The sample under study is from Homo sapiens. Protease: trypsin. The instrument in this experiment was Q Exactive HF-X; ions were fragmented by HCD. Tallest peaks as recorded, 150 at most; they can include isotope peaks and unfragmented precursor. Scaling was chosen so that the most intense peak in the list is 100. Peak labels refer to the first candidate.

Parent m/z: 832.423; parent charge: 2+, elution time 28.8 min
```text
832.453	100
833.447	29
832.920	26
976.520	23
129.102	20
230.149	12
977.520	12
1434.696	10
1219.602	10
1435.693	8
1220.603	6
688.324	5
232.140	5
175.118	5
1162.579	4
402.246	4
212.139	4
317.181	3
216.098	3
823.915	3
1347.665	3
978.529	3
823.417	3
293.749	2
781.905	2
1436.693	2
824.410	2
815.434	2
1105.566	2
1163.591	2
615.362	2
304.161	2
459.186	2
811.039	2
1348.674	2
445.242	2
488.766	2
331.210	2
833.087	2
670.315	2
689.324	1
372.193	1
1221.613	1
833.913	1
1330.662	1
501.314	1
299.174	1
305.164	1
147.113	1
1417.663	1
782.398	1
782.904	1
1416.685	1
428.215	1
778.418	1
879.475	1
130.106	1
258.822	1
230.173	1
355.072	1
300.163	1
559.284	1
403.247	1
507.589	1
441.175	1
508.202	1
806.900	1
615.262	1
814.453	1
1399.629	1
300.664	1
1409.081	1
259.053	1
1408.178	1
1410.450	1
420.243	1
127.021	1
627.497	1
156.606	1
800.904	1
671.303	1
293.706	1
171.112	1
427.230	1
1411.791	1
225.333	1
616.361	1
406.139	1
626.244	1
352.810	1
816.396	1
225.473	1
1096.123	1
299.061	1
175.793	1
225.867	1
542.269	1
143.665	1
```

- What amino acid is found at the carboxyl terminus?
  Arginine (R)

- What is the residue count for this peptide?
  Peptide length = 16 residues.

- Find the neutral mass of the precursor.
  First m/z − 1.00728, then × 2: 1662.831 Da.

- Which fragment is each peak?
  976.52 y9, 230.15 b2, 977.52 y9 M+1, 1434.70 y14, 1219.60 y12, 1435.69 y14 M+1, 1220.60 y12 M+1, 688.32 b7, 232.14 y2, 175.12 y1, 1162.58 y11, 402.25 y4, 212.14 b2-H2O, 317.18 b3, 216.10 internal SQ, 823.92 precursor-NH3^2, 1347.67 y13, 978.53 y9 M+2, 823.42 precursor-H2O^2, 781.91 y15^2, 1436.69 y14 M+2, 824.41 precursor-NH3^2 M+1, 1105.57 y10, 1163.59 y11 M+1, 615.36 y6, 1348.67 y13 M+1, 445.24 b4, 488.77 y9^2, 331.21 y3, 670.32 b7-H2O, 689.32 b7 M+1, 1221.61 y12 M+2, 1330.66 y13-NH3, 501.31 y5, 299.17 b3-H2O, 1417.66 y14-NH3, 1416.69 y14-H2O, 428.22 b4-NH3, 778.42 y7, 879.48 y8, 559.28 b6, 403.25 y4 M+1, 671.30 b7-NH3, 171.11 internal VA, 427.23 b4-H2O, 616.36 y6 M+1

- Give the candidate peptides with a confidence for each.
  {"TKSQGGEPTYNVAVGR": "99%"}

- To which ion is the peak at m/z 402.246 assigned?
  m/z 402.246 corresponds to y4, i.e. the last 4 residues (AVGR), charge 1+.